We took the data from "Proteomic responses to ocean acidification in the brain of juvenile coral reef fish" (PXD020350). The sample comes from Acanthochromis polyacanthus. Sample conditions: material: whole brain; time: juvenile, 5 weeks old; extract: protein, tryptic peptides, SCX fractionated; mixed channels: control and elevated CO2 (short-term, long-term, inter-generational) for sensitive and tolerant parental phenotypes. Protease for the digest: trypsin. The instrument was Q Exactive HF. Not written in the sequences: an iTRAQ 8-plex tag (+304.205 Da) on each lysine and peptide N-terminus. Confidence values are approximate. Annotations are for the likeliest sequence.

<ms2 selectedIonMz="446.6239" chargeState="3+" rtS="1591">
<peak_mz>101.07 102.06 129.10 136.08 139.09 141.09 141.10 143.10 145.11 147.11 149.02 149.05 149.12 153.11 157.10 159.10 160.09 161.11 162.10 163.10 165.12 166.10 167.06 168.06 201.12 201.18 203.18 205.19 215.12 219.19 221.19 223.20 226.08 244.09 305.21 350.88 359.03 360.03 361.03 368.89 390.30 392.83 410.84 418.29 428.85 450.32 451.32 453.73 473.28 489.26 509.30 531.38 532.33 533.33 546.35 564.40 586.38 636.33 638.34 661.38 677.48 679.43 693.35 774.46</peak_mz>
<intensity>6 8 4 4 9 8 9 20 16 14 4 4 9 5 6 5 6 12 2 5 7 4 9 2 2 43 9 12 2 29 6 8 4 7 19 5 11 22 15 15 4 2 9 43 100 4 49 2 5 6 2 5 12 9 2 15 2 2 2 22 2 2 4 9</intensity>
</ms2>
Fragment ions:
| m/z | ion |
|---|---|
| 451.32 | y(1) +K |
| 564.40 | y(2) +I |
| 677.48 | y(3) +L |
| 546.35 | b(3) +ALG |
| 661.38 | b(4) +D |
| 774.46 | b(5) +L |
| 305.21 | tag ion |
First choice: ALGDLIK - 45%; else ALGDLLK - 45%